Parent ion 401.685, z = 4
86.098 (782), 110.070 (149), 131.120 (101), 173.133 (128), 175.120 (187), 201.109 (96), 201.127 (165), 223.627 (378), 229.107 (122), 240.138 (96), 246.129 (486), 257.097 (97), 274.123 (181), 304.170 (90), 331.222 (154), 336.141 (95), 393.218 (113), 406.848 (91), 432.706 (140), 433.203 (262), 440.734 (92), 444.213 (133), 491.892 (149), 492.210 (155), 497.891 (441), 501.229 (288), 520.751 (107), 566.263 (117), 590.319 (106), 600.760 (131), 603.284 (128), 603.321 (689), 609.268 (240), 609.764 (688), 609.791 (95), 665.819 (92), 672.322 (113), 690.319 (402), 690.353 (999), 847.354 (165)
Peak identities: 86.098 immonium L/I | 110.070 immonium H | 175.120 y1 | 223.627 y3 2+ | 246.129 a2 | 274.123 b2 | 331.222 y2 | 501.229 y8 2+ | 603.284 b5 | 609.268 y10 2+ | 690.319 y5 | 847.354 y7-NH3
Top candidate: LC(+57.02)LSEHSSEDDRR
Probability correct: 99%
Modifications: carbamidomethylation on C2
Calculated monoisotopic mass: 1602.7056 Da
Source protein: Reversion-inducing cysteine-rich protein with Kazal motifs (RECK, O95980)
Species: Homo sapiens
Observed mass: 1602.711 Da

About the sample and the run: Taxon: Homo sapiens. Tryptic digest of 4 µg cell lysate injected directly on a 2 m, 100 µm i.d. monolithic silica C18 capillary column; 8 h gradient at 500 nL/min; TripleTOF 5600; UniProt search, 1% FDR. Digestion of the proteins employed trypsin. Instrument | TripleTOF 5600.